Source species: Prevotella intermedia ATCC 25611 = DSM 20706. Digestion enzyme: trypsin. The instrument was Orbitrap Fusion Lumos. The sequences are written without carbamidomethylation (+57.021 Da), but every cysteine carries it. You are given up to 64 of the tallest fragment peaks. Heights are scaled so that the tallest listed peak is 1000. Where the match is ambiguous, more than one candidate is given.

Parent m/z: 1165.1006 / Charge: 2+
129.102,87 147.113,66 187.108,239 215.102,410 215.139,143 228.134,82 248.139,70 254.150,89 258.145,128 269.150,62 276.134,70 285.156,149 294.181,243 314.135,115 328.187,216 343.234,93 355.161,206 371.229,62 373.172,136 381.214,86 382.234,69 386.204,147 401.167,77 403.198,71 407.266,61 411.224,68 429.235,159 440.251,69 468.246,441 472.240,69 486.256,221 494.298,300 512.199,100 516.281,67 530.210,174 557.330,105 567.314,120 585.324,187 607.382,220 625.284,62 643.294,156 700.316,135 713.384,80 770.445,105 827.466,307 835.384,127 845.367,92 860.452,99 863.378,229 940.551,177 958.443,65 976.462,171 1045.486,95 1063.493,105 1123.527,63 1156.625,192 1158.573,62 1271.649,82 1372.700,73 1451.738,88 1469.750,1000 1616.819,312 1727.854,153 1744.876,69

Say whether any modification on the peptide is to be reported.
None.

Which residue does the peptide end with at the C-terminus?
K = lysine.

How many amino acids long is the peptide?
It contains 21 residues.

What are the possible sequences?
DVLTGVQFPTDSELGYISIFK, 0.99

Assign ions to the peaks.
147.113,y1 +K
294.181,y2 +F
407.266,y3 +I
494.298,y4 +S
607.382,y5 +I
770.445,y6 +Y
827.466,y7 +G
940.551,y8 +L
1156.625,y10 +SE
1271.649,y11 +D
1372.700,y12 +T
1469.750,y13 +P
1616.819,y14 +F
1744.876,y15 +Q
215.102,b2 +DV
328.187,b3 +L
429.235,b4 +T
486.256,b5 +G
585.324,b6 +V
713.384,b7 +Q
860.452,b8 +F
129.102,y1-H2O
1451.738,y13-H2O
1727.854,y15-NH3
411.224,b4-H2O
468.246,b5-H2O
567.314,b6-H2O
187.108,a2
557.330,a6
215.139,int(LT)
228.134,int(VQ)
248.139,int(QF-CO)
258.145,int(TGV)
276.134,int(QF)
285.156,int(GVQ)
314.135,int(PTD)
371.229,int(VLTG)
386.204,int(TGVQ)
401.167,int(PTDS)
530.210,int(PTDSE)
643.294,int(PTDSEL)

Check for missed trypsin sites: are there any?
Missed cleavages: none.

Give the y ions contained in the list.
y1, y2, y3, y4, y5, y6, y7, y8, y10, y11, y12, y13, y14 and y15.

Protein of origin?
Uncharacterized protein (CTM46_07625, A0A2D3LL82), residues 78 to 98; number of other genes with the same peptide: 1.

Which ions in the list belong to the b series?
b2, b3, b4, b5, b6, b7 and b8.